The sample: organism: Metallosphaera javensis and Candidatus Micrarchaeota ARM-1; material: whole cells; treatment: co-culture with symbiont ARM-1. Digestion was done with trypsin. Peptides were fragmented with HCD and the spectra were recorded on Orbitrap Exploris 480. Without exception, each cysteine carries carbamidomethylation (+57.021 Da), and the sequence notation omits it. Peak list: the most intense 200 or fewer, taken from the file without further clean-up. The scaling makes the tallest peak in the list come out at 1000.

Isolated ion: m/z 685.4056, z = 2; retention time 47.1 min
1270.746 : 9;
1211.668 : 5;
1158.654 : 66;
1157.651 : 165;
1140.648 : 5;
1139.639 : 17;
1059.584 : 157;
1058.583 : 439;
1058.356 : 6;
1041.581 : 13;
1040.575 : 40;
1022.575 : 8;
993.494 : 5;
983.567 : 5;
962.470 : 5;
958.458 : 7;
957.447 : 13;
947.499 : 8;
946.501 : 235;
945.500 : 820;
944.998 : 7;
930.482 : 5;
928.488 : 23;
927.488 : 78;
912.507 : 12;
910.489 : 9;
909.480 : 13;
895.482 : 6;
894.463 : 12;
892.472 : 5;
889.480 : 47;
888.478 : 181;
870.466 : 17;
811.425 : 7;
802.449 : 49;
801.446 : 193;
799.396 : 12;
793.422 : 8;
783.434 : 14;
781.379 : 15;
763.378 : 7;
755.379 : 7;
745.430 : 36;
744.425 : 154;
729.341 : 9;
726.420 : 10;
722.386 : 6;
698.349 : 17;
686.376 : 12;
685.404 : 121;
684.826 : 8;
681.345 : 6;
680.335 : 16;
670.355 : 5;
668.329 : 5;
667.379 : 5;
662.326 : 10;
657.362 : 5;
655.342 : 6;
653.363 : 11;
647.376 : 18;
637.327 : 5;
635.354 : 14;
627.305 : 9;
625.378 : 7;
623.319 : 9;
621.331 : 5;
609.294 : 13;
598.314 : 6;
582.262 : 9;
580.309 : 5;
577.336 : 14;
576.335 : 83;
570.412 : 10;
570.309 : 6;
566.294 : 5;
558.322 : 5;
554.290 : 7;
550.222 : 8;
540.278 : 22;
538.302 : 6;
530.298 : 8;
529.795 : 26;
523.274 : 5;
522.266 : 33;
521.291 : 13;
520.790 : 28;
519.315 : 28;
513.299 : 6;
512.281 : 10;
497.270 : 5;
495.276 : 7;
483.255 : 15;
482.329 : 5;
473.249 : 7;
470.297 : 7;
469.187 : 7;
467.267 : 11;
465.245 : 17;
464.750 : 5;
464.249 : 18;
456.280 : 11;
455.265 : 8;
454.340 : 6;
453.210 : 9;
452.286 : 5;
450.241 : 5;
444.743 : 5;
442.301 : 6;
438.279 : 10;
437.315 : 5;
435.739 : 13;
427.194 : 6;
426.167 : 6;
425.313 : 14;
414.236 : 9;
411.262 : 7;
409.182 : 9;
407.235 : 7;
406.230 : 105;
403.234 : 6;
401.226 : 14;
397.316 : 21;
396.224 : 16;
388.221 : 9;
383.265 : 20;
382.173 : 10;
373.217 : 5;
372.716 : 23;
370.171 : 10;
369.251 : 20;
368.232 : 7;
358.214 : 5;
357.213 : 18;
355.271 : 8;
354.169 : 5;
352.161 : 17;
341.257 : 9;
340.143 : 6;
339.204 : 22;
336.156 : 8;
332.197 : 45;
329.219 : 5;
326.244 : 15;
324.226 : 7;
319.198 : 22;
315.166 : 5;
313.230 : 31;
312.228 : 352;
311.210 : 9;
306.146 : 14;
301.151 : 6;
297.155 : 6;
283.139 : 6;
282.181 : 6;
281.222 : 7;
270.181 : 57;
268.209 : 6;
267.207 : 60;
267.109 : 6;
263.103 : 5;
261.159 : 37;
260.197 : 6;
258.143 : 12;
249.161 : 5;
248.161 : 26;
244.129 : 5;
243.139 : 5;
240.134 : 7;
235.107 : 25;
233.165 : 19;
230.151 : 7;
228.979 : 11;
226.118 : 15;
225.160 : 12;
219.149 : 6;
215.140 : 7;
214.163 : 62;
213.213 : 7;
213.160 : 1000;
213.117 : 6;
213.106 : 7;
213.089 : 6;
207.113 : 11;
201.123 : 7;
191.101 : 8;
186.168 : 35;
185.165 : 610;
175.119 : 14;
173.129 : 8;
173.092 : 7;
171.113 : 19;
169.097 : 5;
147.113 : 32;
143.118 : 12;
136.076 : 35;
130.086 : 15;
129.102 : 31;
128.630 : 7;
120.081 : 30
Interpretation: VLVIGSGPAGLSATK - very strong
Mods: none | Elemental formula: C61H108N16O19 | Monoisotopic mass: 1368.7977 Da | Mass error: -0.7 ppm | Cleavages seen: 14 of 14 | Observed mass: 1368.797 Da | Residues the ladder does not order: none
What each peak is: {"147.113": "y1", "248.161": "y2", "319.198": "y3", "406.230": "y4", "519.315": "y5", "576.335": "y6", "647.376": "y7", "744.425": "y8", "372.716": "y8^2", "801.446": "y9", "401.226": "y9^2", "888.478": "y10", "444.743": "y10^2", "945.500": "y11", "473.249": "y11^2", "1058.583": "y12", "529.795": "y12^2", "1157.651": "y13", "1270.746": "y14", "213.160": "b2", "312.228": "b3", "425.313": "b4", "482.329": "b5", "129.102": "y1-H2O", "130.086": "y1-NH3", "230.151": "y2-H2O", "388.221": "y4-H2O", "558.322": "y6-H2O", "726.420": "y8-H2O", "783.434": "y9-H2O", "870.466": "y10-H2O", "435.739": "y10-H2O^2", "927.488": "y11-H2O", "464.249": "y11-H2O^2", "1040.575": "y12-H2O", "520.790": "y12-H2O^2", "1139.639": "y13-H2O", "185.165": "a2", "397.316": "a4", "454.340": "a5", "685.404": "precursor^2", "143.118": "int. IG-CO", "169.097": "int. PA", "171.113": "int. IG", "173.092": "int. AT", "173.129": "int. LS-CO", "201.123": "int. LS", "226.118": "int. GPA", "240.134": "int. IGS-H2O", "258.143": "int. IGS", "270.181": "int. VIG", "283.139": "int. GPAG", "315.166": "int. IGSG", "326.244": "int. LVI", "339.204": "int. PAGL", "357.213": "int. VIGS", "383.265": "int. LVIG", "497.270": "int. PAGLSA", "186.168": "a2 13C", "214.163": "b2 13C", "313.230": "b3 13C", "358.214": "int. VIGS 13C", "373.217": "y8^2 13C", "407.235": "y4 13C", "464.750": "y11-H2O^2 13C", "521.291": "y12-H2O^2 13C", "530.298": "y12^2 13C", "577.336": "y6 13C", "745.430": "y8 13C", "802.449": "y9 13C", "889.480": "y10 13C", "928.488": "y11-H2O 13C", "946.501": "y11 13C", "947.499": "y11 13C2", "1041.581": "y12-H2O 13C", "1059.584": "y12 13C", "1140.648": "y13-H2O 13C", "1158.654": "y13 13C"}